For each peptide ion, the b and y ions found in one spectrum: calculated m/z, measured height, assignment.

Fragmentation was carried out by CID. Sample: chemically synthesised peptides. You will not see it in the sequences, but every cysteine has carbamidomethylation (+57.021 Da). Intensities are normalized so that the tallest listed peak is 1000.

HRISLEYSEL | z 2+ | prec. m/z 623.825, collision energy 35
1115.548 / 34 <b9>
1109.584 / 13 <y9>
986.505 / 93 <b8>
953.483 / 31 <y8>
899.473 / 199 <b7>
840.399 / 7 <y7>
753.367 / 7 <y6>
736.410 / 188 <b6>
640.282 / 16 <y5>
607.367 / 121 <b5>
558.278 / 1000 <b9^2+>
555.295 / 4 <y9^2+>
511.240 / 128 <y4>
494.283 / 83 <b4>
493.756 / 286 <b8^2+>
450.240 / 151 <b7^2+>
407.251 / 23 <b3>
348.177 / 36 <y3>
304.187 / 2 <b5^2+>
294.167 / 49 <b2>
261.145 / 21 <y2>

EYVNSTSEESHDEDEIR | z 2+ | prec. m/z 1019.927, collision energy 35
1864.736 / 79 <b16>
1751.651 / 147 <b15>
1746.741 / 18 <y15>
1647.673 / 157 <y14>
1622.609 / 221 <b14>
1533.630 / 244 <y13>
1507.582 / 102 <b13>
1446.598 / 396 <y12>
1378.539 / 242 <b12>
1345.550 / 831 <y11>
1263.512 / 154 <b11>
1258.518 / 364 <y10>
1129.476 / 619 <y9>
1126.453 / 35 <b10>
1039.422 / 36 <b9>
1000.433 / 1000 <y8>
955.406 / 361 <y16^2+>
913.401 / 575 <y7>
910.379 / 38 <b8>
876.329 / 26 <b15^2+>
873.874 / 763 <y15^2+>
824.340 / 957 <y14^2+>
811.808 / 5 <b14^2+>
781.336 / 21 <b7>
776.342 / 681 <y6>
767.319 / 323 <y13^2+>
754.295 / 5 <b13^2+>
723.803 / 99 <y12^2+>
694.304 / 31 <b6>
689.773 / 1 <b12^2+>
673.279 / 71 <y11^2+>
661.315 / 506 <y5>
632.260 / 15 <b11^2+>
593.257 / 19 <b5>
565.241 / 22 <y9^2+>
532.273 / 213 <y4>
506.225 / 26 <b4>
417.246 / 384 <y3>
392.182 / 21 <b3>
293.113 / 10 <b2>
288.203 / 94 <y2>

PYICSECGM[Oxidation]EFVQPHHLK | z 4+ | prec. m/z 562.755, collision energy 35
1390.511 / 5 <b11>
1243.443 / 3 <b10>
1134.605 / 2 <y9>
1051.450 / 2 <b17^2+>
967.365 / 24 <b8>
910.343 / 44 <b7>
858.494 / 44 <y7>
857.887 / 44 <y14^2+>
814.371 / 21 <y13^2+>
759.426 / 7 <y6>
750.313 / 1000 <b6>
749.850 / 1000 <y12^2+>
701.302 / 16 <b17^3+>
669.835 / 465 <y11^2+>
663.608 / 11 <b16^3+>
663.299 / 11 <y16^3+>
641.324 / 108 <y10^2+>
631.367 / 50 <y5>
625.604 / 23 <y15^3+>
621.270 / 55 <b5>
572.261 / 38 <y14^3+>
567.806 / 11 <y9^2+>
534.315 / 246 <y4>
534.238 / 246 <b4>
503.285 / 110 <y8^2+>
500.236 / 283 <y12^3+>
446.892 / 132 <y11^3+>
397.256 / 9 <y3>
380.217 / 9 <y6^2+>
374.207 / 59 <b3>
316.187 / 17 <y5^2+>
267.661 / 3 <y4^2+>
261.123 / 26 <b2>
260.197 / 4 <y2>
253.814 / 8 <y6^3+>
211.127 / 9 <y5^3+>
199.132 / 37 <y3^2+>